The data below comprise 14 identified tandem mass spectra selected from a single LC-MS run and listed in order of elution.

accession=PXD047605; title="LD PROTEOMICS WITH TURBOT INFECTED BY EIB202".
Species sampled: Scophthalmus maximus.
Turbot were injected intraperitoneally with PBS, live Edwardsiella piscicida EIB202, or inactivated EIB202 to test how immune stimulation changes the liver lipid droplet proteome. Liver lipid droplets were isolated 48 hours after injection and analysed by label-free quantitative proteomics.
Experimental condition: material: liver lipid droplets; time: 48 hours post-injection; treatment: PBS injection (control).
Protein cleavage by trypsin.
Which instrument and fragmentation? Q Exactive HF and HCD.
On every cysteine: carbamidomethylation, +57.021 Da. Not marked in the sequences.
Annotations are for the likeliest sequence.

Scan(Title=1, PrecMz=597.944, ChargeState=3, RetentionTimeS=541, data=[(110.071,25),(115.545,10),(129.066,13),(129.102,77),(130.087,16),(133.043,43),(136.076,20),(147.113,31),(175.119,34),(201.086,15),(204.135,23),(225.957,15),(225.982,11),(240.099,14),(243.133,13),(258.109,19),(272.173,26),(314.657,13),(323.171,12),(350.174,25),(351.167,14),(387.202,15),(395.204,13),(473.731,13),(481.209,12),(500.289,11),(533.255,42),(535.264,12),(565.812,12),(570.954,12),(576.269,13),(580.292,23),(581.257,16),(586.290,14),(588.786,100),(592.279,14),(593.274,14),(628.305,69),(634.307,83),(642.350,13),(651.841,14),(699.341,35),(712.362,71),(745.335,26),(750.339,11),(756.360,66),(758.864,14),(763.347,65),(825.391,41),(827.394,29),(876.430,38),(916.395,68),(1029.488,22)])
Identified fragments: 147.113 -> y1; 204.135 -> y2; 533.255 -> y5; 634.307 -> y6; 763.347 -> y7; 876.430 -> y8; 628.305 -> b5; 314.657 -> b5^2+; 699.341 -> b6; 350.174 -> b6^2+; 756.360 -> b7; 916.395 -> b8; 1029.488 -> b9; 129.102 -> y1-H2O; 130.087 -> y1-NH3; 745.335 -> y7-H2O; 129.066 -> int AG; 201.086 -> int AE; 240.099 -> int EQ-H2O; 243.133 -> int LE; 258.109 -> int EQ; 133.043 -> imm C(cam)
Best candidate: RVEQDAGCLETAEEGK
Est. probability: 99%
Other candidates: none in contention
Order not fixed by the main ion series: R1-D5, A12-E14

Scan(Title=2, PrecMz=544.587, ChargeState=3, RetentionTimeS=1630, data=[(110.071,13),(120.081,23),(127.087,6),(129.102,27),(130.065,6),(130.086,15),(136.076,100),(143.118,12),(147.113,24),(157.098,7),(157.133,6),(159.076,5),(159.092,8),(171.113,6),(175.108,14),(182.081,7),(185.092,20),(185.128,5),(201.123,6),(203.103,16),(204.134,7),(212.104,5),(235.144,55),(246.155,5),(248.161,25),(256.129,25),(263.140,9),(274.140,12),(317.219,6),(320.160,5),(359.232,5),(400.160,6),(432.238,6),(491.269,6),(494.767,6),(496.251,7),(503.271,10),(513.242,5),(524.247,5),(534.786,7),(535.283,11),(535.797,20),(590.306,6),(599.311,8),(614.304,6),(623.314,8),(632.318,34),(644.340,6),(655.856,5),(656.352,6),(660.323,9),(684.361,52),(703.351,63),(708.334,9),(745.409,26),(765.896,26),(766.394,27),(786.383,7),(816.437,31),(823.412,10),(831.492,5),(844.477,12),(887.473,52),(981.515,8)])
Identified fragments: 147.113 -> y1; 204.134 -> y2; 708.334 -> y7; 400.160 -> b3; 513.242 -> b4; 660.323 -> b5; 129.102 -> y1-H2O; 130.086 -> y1-NH3; 644.340 -> y7-CH4SO; 632.318 -> a5; 110.071 -> imm H; 120.081 -> imm F; 136.076 -> imm Y
Best candidate: FDHIFYTGNSM(ox)VGK
Est. probability: 90%
Other candidates: none in contention
Order not fixed by the main ion series: F1-H3, Y6-T7, G8-V12
Probable co-eluting peptide: VYGIESHVLSPAETK [z=3] - 248.161 -> y2; 263.140 -> b2; 320.160 -> b3; 745.409 -> y7; 786.383 -> b7; 844.477 -> y8

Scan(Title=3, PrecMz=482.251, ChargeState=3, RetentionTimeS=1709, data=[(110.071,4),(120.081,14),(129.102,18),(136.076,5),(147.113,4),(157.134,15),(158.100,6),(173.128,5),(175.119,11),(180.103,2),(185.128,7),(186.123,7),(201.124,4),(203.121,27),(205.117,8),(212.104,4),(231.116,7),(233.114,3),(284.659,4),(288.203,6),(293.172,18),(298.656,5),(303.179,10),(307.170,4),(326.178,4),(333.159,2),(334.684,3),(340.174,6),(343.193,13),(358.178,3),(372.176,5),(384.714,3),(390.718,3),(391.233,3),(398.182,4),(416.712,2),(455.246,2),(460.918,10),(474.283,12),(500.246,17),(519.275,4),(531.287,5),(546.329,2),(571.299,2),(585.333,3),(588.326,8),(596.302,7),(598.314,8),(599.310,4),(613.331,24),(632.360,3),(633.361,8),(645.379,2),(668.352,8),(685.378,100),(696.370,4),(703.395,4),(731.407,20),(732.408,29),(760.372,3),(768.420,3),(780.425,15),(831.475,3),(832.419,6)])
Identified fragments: 175.119 -> y1; 288.203 -> y2; 474.283 -> y3; 588.326 -> y4; 685.378 -> y5; 343.193 -> y5^2+; 832.419 -> y6; 416.712 -> y6^2+; 186.123 -> b2; 500.246 -> b5; 613.331 -> b6; 307.170 -> b6^2+; 760.372 -> b7; 571.299 -> y4-NH3; 668.352 -> y5-NH3; 334.684 -> y5-NH3^2+; 768.420 -> y6-CH4SO; 384.714 -> y6-CH4SO^2+; 596.302 -> b6-NH3; 298.656 -> b6-NH3^2+; 696.370 -> b7-CH4SO; 372.176 -> b7-NH3^2+; 585.333 -> a6; 460.918 -> precursor-CH4SO^3+; 157.134 -> int AL-CO; 185.128 -> int AL; 212.104 -> int PN; 358.178 -> int LM(ox)P; 398.182 -> int PNW
Best candidate: GKENALM(ox)PNWLR
Est. probability: 99%
Other candidates: none in contention
Order not fixed by the main ion series: G1-K2, E3-A5

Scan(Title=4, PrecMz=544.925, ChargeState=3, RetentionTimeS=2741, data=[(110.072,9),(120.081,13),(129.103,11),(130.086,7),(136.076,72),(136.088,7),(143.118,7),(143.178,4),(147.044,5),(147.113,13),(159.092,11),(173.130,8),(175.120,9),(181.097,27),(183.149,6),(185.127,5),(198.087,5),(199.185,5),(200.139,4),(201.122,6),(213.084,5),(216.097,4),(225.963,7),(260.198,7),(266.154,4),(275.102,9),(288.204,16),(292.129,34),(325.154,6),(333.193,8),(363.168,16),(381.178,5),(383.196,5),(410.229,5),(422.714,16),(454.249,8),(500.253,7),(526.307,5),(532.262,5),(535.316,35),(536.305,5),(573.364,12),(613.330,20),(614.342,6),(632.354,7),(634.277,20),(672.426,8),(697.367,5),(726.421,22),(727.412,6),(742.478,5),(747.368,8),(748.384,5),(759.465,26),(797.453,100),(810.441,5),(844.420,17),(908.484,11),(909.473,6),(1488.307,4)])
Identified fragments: 147.113 -> y1; 333.193 -> y2; 634.277 -> y5; 747.368 -> y6; 844.420 -> y7; 422.714 -> y7^2+; 129.103 -> y1-H2O; 130.086 -> y1-NH3; 159.092 -> imm W
Best candidate: MATEVAADPLGDEWK
Est. probability: 90%
Other candidates: none in contention
Order not fixed by the main ion series: M1-D8, G11-E13

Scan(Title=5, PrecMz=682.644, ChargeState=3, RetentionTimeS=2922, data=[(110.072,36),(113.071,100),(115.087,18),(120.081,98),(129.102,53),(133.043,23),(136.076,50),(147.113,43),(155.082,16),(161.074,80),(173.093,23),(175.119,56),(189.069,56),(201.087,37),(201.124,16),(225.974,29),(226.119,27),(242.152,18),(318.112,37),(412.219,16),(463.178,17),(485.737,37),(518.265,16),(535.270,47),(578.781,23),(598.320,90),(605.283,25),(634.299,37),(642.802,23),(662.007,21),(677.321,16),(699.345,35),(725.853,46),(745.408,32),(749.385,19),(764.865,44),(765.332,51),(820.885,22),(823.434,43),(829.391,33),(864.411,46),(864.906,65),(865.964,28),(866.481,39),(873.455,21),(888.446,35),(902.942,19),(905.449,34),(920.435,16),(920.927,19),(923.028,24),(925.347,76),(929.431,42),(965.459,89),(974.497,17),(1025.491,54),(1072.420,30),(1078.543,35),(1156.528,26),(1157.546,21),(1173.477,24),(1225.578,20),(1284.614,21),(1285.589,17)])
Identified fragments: 175.119 -> y1; 888.446 -> y8; 1025.491 -> y9; 1156.528 -> y10; 578.781 -> y10^2+; 1284.614 -> y11; 642.802 -> y11^2+; 699.345 -> y12^2+; 764.865 -> y13^2+; 829.391 -> y14^2+; 864.906 -> y15^2+; 929.431 -> y16^2+; 189.069 -> b2; 318.112 -> b3; 765.332 -> b13^2+; 634.299 -> y11-NH3^2+; 820.885 -> y14-NH3^2+; 920.435 -> y16-H2O^2+; 920.927 -> y16-NH3^2+; 161.074 -> a2; 110.072 -> imm H
Best candidate: GMEAEMIQMHEELAAAER
Est. probability: 99%
Other candidates: none in contention
Order not fixed by the main ion series: G1-M2, E11-L13, A14-E17
Probable co-eluting peptide: KDGPSLPQM(ox)ITDCLTEVK [z=3] - 147.113 -> y1; 598.320 -> b6; 749.385 -> y6; 823.434 -> b8; 864.411 -> y7; 965.459 -> y8; 1078.543 -> y9; 1225.578 -> y10

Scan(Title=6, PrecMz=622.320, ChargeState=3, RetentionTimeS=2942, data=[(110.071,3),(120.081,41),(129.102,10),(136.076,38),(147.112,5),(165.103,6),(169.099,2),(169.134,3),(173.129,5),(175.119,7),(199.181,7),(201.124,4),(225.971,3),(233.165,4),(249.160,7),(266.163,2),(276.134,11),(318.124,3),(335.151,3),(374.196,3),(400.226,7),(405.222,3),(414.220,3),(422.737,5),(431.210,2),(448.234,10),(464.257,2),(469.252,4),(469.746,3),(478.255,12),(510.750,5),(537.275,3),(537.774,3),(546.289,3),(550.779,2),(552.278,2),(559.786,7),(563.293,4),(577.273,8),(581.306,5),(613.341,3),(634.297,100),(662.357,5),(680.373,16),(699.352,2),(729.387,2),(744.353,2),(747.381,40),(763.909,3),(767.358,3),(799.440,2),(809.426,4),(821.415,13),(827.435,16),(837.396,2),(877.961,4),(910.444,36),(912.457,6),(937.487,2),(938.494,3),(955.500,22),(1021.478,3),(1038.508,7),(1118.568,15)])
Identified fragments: 175.119 -> y1; 335.151 -> y2; 448.234 -> y3; 577.273 -> y4; 634.297 -> y5; 747.381 -> y6; 374.196 -> y6^2+; 910.444 -> y7; 1038.508 -> y8; 266.163 -> b2; 581.306 -> b5; 680.373 -> b6; 827.435 -> b7; 414.220 -> b7^2+; 955.500 -> b8; 478.255 -> b8^2+; 1118.568 -> b9; 559.786 -> b9^2+; 318.124 -> y2-NH3; 431.210 -> y3-NH3; 1021.478 -> y8-NH3; 510.750 -> y8-H2O^2+; 563.293 -> b5-H2O; 662.357 -> b6-H2O; 809.426 -> b7-H2O; 405.222 -> b7-H2O^2+; 937.487 -> b8-H2O; 469.252 -> b8-H2O^2+; 469.746 -> b8-NH3^2+; 550.779 -> b9-H2O^2+; 837.396 -> b14-NH3^2+; 173.129 -> int VT-CO; 201.124 -> int VT; 276.134 -> int FQ; 552.278 -> int FQYI; 110.071 -> imm H; 120.081 -> imm F; 136.076 -> imm Y
Best candidate: KHDVTVFQYIGELCR
Est. probability: 99%
Other candidates: none in contention
Order not fixed by the main ion series: K1-H2, D3-T5

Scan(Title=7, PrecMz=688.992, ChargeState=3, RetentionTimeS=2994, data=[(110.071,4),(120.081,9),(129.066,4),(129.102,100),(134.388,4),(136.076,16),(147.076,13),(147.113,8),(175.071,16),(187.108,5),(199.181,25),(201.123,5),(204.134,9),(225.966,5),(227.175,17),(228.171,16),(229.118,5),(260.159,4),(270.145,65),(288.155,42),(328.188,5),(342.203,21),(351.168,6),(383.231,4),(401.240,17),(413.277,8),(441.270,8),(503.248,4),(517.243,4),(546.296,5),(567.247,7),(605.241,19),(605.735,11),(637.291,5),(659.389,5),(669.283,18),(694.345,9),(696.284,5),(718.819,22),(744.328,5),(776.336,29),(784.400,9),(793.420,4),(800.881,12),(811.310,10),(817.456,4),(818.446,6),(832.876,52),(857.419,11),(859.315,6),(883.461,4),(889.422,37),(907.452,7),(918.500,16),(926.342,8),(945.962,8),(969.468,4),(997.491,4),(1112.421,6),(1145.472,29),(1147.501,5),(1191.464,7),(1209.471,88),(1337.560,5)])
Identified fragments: 147.113 -> y1; 204.134 -> y2; 351.168 -> y3; 567.247 -> y5; 696.284 -> y6; 811.310 -> y7; 926.342 -> y8; 1112.421 -> y9; 1209.471 -> y10; 605.241 -> y10^2+; 1337.560 -> y11; 669.283 -> y11^2+; 718.819 -> y12^2+; 776.336 -> y13^2+; 832.876 -> y14^2+; 889.422 -> y15^2+; 945.962 -> y16^2+; 175.071 -> b2; 288.155 -> b3; 401.240 -> b4; 129.102 -> y1-H2O; 187.108 -> y2-NH3; 503.248 -> y5-CH4SO; 1145.472 -> y10-CH4SO; 1191.464 -> y10-H2O; 637.291 -> y11-CH4SO^2+; 800.881 -> y14-CH4SO^2+; 857.419 -> y15-CH4SO^2+; 270.145 -> b3-H2O; 383.231 -> b4-H2O; 147.076 -> a2; 260.159 -> a3; 199.181 -> int IL-CO; 201.123 -> int SI; 227.175 -> int IL; 228.171 -> int VK; 229.118 -> int LD; 328.188 -> int LDV; 342.203 -> int LLD; 441.270 -> int LLDV
Best candidate: SSILLDVKPWDDETDM(ox)GK
Est. probability: 90%
Other candidates: none in contention
Order not fixed by the main ion series: T14-D15

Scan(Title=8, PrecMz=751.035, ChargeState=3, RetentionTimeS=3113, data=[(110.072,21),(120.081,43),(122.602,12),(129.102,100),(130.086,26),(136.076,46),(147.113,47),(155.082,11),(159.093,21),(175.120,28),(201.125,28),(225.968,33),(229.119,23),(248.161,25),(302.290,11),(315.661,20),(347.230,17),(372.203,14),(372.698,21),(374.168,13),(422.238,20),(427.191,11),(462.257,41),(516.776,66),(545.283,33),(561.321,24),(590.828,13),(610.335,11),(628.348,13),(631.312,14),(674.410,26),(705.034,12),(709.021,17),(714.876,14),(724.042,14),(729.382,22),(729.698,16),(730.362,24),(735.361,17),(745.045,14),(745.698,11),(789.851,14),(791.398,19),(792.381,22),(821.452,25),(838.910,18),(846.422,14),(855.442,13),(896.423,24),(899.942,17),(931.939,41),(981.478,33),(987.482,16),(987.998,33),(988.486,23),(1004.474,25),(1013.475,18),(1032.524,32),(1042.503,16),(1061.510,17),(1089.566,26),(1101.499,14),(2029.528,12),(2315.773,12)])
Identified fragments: 147.113 -> y1; 248.161 -> y2; 347.230 -> y3; 462.257 -> y4; 561.321 -> y5; 674.410 -> y6; 821.452 -> y7; 1032.524 -> y9; 516.776 -> y9^2+; 1089.566 -> y10; 545.283 -> y10^2+; 730.362 -> y14^2+; 735.361 -> b5; 792.381 -> b6; 1004.474 -> b8; 129.102 -> y1-H2O; 130.086 -> y1-NH3; 745.045 -> precursor-H2O^3+; 120.081 -> imm F; 159.093 -> imm W
Best candidate: KIWCFGPDGTGPNM(ox)LVDVTK
Est. probability: 99%
Other candidates: none in contention
Order not fixed by the main ion series: K1-F5, P7-D8, G9-T10, P12-N13

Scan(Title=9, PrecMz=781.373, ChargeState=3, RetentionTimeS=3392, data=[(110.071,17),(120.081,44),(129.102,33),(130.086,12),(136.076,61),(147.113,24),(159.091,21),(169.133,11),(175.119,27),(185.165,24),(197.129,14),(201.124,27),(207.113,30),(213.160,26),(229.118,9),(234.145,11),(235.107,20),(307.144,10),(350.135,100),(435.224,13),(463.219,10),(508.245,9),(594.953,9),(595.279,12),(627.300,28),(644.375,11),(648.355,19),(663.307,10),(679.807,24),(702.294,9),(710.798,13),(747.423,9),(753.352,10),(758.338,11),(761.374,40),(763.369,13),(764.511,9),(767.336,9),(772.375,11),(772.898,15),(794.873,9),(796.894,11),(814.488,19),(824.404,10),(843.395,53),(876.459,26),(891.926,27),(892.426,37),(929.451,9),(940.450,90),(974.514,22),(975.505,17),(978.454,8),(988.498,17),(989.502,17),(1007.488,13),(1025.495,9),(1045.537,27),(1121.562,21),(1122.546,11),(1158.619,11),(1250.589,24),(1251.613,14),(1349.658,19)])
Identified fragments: 147.113 -> y1; 234.145 -> y2; 794.873 -> y14^2+; 843.395 -> y15^2+; 891.926 -> y16^2+; 940.450 -> y17^2+; 235.107 -> b2; 350.135 -> b3; 463.219 -> b4; 129.102 -> y1-H2O; 130.086 -> y1-NH3; 595.279 -> y10-NH3^2+; 207.113 -> a2; 435.224 -> a4; 110.071 -> imm H; 120.081 -> imm F; 136.076 -> imm Y; 892.426 -> y16^2+ M+1
Best candidate: SFDIPPPPMGPDHDYDTIISK
Est. probability: 90%
Other candidates: none in contention
Order not fixed by the main ion series: S1-F2, P8-I19

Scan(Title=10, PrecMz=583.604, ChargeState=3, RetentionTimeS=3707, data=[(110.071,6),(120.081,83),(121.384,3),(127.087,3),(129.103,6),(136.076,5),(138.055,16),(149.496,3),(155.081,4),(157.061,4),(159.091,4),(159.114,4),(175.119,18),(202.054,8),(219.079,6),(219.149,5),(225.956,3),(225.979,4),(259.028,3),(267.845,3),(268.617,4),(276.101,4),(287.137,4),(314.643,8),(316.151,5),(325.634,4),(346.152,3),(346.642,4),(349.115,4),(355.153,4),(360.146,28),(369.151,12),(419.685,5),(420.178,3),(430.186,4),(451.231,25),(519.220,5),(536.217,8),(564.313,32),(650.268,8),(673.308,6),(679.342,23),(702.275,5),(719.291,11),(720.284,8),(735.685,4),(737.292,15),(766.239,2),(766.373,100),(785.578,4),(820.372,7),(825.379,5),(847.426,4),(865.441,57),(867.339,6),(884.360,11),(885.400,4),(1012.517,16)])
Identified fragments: 175.119 -> y1; 451.231 -> y3; 564.313 -> y4; 679.342 -> y5; 766.373 -> y6; 865.441 -> y7; 1012.517 -> y8; 219.079 -> b2; 276.101 -> b3; 536.217 -> b5; 650.268 -> b6; 737.292 -> b7; 884.360 -> b8; 287.137 -> y2-NH3; 847.426 -> y7-H2O; 155.081 -> b2-CH4SO; 719.291 -> b7-H2O; 867.339 -> b8-NH3; 316.151 -> int SDI; 349.115 -> int M(ox)NS; 120.081 -> imm F
Best candidate: AM(ox)GIM(ox)NSFVSDIFER
Est. probability: 99%
Other candidates: none in contention
Order not fixed by the main ion series: A1-M2, I4-M5, F13-E14

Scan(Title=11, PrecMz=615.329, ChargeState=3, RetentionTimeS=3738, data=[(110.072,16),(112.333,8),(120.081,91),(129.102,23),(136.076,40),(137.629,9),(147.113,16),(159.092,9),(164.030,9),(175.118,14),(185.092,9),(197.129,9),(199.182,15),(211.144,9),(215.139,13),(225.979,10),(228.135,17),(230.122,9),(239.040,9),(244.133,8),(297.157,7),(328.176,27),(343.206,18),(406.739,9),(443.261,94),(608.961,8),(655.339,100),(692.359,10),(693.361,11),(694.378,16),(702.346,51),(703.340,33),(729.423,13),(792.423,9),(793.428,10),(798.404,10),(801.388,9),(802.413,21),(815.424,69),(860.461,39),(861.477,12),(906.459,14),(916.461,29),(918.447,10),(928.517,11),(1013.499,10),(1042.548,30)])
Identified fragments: 147.113 -> y1; 443.261 -> y4; 655.339 -> y6; 328.176 -> y6^2+; 802.413 -> y7; 916.461 -> y8; 244.133 -> b2; 702.346 -> b6; 815.424 -> b7; 928.517 -> b8; 1042.548 -> b9; 129.102 -> y1-H2O; 792.423 -> y14-NH3^2+; 798.404 -> b7-NH3; 692.359 -> b12-H2O^2+; 228.135 -> int IN; 297.157 -> int PAQ; 120.081 -> imm F
Best candidate: DKFPDVIINFPDPAQK
Est. probability: 90%
Other candidates: none in contention
Order not fixed by the main ion series: D1-K2, F3-V6, P11-D12, P13-Q15

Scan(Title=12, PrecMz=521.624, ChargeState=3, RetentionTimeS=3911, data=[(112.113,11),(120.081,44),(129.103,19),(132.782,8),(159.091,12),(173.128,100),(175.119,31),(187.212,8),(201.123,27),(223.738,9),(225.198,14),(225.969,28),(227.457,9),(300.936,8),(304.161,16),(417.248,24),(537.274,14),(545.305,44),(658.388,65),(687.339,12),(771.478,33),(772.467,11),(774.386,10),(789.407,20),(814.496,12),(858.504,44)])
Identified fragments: 175.119 -> y1; 304.161 -> y2; 417.248 -> y3; 545.305 -> y4; 658.388 -> y5; 771.478 -> y6; 858.504 -> y7; 201.123 -> b2; 774.386 -> b8-H2O; 173.128 -> a2; 120.081 -> imm F
Best candidate: SIGVSNFSILQLER
Est. probability: 99%
Other candidates: none in contention
Order not fixed by the main ion series: S1-I2, G3-F7

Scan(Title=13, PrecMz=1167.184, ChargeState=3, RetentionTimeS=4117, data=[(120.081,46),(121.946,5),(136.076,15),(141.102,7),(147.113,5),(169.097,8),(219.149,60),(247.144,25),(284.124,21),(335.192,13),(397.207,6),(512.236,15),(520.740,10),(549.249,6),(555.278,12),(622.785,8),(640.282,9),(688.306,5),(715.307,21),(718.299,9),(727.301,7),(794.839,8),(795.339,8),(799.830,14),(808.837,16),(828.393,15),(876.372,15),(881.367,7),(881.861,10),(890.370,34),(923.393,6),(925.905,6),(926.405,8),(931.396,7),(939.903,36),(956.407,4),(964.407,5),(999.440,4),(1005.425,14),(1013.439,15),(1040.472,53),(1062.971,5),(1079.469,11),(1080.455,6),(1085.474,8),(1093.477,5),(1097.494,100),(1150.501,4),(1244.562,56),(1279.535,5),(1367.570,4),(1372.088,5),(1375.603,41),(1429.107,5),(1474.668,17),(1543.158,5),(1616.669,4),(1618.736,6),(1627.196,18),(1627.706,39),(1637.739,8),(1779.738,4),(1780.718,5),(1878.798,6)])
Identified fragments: 147.113 -> y1; 335.192 -> y3; 555.278 -> y5; 715.307 -> y6; 828.393 -> y7; 1040.472 -> y9; 520.740 -> y9^2+; 1097.494 -> y10; 549.249 -> y10^2+; 1244.562 -> y11; 622.785 -> y11^2+; 1375.603 -> y12; 688.306 -> y12^2+; 1474.668 -> y13; 1637.739 -> y14; 1429.107 -> y25^2+; 1543.158 -> y27^2+; 1627.196 -> y29^2+; 247.144 -> b2; 1013.439 -> b18^2+; 1062.971 -> b19^2+; 923.393 -> b17-NH3^2+; 219.149 -> a2; 141.102 -> int PA-CO; 169.097 -> int PA; 284.124 -> int PAD; 397.207 -> int PADL; 512.236 -> int PADLD; 120.081 -> imm F; 136.076 -> imm Y; 1627.706 -> y29^2+ M+1
Best candidate: VFPADLDQANMHGESSYYVMFGPDICGYSTK
Est. probability: 90%
Other candidates: none in contention
Order not fixed by the main ion series: V1-F2, P3-A4, D5-L6, D7-Y17, P23-D24, G27-Y28, S29-T30

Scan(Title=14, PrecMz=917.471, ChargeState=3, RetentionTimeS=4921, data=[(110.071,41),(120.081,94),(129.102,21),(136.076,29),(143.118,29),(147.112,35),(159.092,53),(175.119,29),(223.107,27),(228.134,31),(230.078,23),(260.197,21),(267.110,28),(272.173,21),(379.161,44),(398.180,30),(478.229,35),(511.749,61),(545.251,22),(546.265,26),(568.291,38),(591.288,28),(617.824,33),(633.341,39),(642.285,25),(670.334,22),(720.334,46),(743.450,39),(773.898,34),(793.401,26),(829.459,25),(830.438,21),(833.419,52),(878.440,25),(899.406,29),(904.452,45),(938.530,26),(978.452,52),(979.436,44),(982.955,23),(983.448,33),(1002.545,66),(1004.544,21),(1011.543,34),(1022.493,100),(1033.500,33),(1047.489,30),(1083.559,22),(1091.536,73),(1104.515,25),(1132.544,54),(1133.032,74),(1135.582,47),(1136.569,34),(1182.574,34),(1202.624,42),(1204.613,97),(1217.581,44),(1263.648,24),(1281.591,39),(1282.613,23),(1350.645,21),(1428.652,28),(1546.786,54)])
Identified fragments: 147.112 -> y1; 1002.545 -> y8; 1263.648 -> y10; 1546.786 -> y12; 773.898 -> y12^2+; 830.438 -> y13^2+; 267.110 -> b2; 633.341 -> b6; 978.452 -> b9; 1091.536 -> b10; 546.265 -> b10^2+; 1204.613 -> b11; 129.102 -> y1-H2O; 398.180 -> int PWN; 545.251 -> int PWNF; 110.071 -> imm H; 120.081 -> imm F; 159.092 -> imm W
Best candidate: HEPIGVCGQIIPWNFPLLM(ox)QAWK
Est. probability: 90%
Other candidates: none in contention
Order not fixed by the main ion series: H1-E2, P3-V6, C7-Q9, P12-W13, N14-F15, P16-W22
Probable co-eluting peptide: SYQVVSNPYTWFTM(ox)EALEETWR [z=3] - 175.119 -> y1; 379.161 -> b3; 478.229 -> b4; 591.288 -> y4; 720.334 -> y5; 833.419 -> y6; 904.452 -> y7; 1033.500 -> y8; 1428.652 -> y11